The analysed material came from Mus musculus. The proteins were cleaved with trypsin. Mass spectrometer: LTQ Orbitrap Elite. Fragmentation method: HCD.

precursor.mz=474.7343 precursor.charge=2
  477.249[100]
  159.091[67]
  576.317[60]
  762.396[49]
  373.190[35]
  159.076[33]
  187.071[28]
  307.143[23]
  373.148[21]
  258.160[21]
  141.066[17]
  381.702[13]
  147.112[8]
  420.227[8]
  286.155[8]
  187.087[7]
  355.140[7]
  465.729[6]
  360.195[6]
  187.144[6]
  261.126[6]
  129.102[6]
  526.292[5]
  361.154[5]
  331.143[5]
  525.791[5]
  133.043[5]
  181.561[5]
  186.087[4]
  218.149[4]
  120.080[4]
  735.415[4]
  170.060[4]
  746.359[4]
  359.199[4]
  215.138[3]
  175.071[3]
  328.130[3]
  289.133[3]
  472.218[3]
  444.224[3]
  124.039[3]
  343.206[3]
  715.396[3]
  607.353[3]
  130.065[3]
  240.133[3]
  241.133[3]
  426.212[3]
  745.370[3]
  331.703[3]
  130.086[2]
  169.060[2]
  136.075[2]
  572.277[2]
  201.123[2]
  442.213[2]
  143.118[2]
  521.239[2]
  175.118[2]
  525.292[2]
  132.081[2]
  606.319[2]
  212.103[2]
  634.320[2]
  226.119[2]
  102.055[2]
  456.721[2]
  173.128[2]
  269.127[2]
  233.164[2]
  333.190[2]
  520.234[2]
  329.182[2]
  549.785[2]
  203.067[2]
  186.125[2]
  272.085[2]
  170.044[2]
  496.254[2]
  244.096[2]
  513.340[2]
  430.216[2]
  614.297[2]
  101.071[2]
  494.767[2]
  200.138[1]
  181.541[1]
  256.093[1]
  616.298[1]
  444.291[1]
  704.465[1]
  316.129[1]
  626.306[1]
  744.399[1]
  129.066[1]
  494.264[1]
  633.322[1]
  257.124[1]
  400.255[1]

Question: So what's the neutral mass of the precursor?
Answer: 947.454 Da = 2 × (m/z − 1.00728).

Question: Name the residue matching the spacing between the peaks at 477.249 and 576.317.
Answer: The distance between the peaks is 99.068, which fits the residue mass of valine (V), 99.068.

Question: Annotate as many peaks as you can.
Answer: imm(E) at 102.06, y(1)-18 at 129.10, y(1)-17 at 130.09, imm(C(cam)) at 133.04, y(1) at 147.11, a(2) at 159.08, imm(W) at 159.09, b(2)-18 at 169.06, b(2) at 187.07, WV-28 internal at 258.16, WV internal at 286.16, y(2)-18 at 289.13, y(2) at 307.14, EW internal at 316.13, GLC(+57.02) internal at 331.14, b(3)-18 at 355.14, b(3) at 373.15, y(6)-17^2 at 373.19, y(6)^2 at 381.70, y(3) at 420.23, a(4) at 444.22, precursor-18^2 at 465.73, b(4) at 472.22, y(4) at 477.25, y(5) at 576.32, y(6)-17 at 745.37, y(6) at 762.40

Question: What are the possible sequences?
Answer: GEWVGLC(+57.02)K [0.99]

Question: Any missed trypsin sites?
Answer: Zero missed sites.

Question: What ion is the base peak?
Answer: The ion at m/z 477.249 is y(4), corresponding to the last 4 residues (GLCK), charge 1+.